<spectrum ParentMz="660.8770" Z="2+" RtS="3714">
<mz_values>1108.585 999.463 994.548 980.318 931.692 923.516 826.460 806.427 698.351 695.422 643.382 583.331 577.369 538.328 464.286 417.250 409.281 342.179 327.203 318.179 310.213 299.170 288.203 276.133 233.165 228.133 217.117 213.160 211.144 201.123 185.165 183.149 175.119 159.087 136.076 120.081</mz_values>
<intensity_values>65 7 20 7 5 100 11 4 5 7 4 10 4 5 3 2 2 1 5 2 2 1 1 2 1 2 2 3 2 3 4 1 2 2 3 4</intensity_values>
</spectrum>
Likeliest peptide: VLNAPMLFFLR (0.99)
PTMs: none; Chemical formula: C64H101N15O13S; Monoisotopic mass: 1319.7424 Da; Precursor error: -2.2 ppm; Explained intensity: 74%; Bonds covered: 7 of 10; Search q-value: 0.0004
Assignments: y1 = 175.119 | y2 = 288.203 | y5 = 695.422 | y6 = 826.460 | y7 = 923.516 | y8 = 994.548 | y9 = 1108.585 | b2 = 213.160 | b3 = 327.203 | a2 = 185.165 | internal-LN = 228.133 | internal-LNA = 299.170 | immonium F = 120.081

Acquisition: Sample origin: Polytomella sp. SAG 198.80. Sample details: strain: SAG 198.80; material: cells; medium: HAP medium with acetate (1 gC/L); time: exponential growth phase. Protease used: trypsin. Acquired on Q Exactive HF.